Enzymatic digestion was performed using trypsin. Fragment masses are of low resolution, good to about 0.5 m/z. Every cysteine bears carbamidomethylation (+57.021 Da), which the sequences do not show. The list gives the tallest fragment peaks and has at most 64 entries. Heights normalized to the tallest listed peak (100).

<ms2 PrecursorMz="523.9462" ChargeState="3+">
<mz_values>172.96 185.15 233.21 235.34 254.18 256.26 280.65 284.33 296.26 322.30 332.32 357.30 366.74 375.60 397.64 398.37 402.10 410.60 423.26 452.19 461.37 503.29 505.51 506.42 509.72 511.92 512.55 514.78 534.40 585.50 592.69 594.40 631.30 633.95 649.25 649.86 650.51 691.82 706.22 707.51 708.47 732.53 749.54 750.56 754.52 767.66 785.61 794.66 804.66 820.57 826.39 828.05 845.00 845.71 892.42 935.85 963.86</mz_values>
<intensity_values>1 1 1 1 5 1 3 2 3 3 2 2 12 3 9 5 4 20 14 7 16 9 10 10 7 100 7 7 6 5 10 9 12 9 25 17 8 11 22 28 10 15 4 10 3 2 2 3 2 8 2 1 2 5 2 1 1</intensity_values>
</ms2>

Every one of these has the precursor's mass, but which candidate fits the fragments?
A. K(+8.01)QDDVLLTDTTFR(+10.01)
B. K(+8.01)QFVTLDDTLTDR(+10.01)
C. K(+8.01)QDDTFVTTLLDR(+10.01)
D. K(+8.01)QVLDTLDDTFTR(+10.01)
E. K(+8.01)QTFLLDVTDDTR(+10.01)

Option A: K(+8.01)QDDVLLTDTTFR(+10.01). Matching b and y ions: 11 for A, 6 for B, 1 for C, 6 for D and 2 for E.

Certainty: 99%
Fragment ions: 707.51 is b6, 461.37 is b8 2+, 423.26 is y7-H2O 2+, 366.74 is y6-H2O 2+, 631.30 is y5-H2O, 708.47 is b6 isotope, 750.56 is y6, 594.40 is b5, 820.57 is b7, 534.40 is y4, 332.32 is y2